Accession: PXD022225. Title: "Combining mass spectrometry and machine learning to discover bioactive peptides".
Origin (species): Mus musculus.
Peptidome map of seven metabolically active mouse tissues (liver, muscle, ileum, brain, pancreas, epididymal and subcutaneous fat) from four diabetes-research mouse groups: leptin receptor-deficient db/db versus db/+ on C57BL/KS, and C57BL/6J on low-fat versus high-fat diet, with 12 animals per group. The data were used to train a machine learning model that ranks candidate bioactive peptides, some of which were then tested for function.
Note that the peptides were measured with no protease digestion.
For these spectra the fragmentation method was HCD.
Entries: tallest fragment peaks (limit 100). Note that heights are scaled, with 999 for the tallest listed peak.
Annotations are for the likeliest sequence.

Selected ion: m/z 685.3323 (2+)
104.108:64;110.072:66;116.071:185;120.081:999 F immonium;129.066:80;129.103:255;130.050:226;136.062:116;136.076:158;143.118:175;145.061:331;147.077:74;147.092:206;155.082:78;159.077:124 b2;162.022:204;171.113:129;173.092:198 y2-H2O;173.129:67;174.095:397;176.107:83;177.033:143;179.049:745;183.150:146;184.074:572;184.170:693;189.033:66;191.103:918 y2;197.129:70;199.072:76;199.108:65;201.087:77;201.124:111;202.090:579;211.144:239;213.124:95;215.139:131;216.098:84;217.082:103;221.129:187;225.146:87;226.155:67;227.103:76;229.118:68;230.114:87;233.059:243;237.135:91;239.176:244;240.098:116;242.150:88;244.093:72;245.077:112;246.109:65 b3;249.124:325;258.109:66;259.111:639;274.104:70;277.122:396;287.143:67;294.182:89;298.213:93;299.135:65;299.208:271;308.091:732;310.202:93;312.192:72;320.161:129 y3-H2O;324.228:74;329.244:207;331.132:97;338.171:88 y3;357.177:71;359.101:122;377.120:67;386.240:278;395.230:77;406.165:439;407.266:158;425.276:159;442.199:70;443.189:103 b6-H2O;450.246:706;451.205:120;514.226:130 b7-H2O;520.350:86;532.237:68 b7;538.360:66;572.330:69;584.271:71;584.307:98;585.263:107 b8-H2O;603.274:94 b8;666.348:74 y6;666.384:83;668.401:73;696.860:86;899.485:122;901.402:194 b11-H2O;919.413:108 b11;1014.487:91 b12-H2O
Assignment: TGSSGAAATQSLFTA (99%)
Theoretical neutral mass: 1368.6521 Da
Explained intensity: 19%
Cleavages seen: 8 of 14
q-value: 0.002
From protein: Fructose-bisphosphate aldolase B (Aldob, Q91Y97)
Neutral mass: 1368.650 Da
Order not shown by the fragments: T1-G2, S4-A7, Q10-S11, T14-A15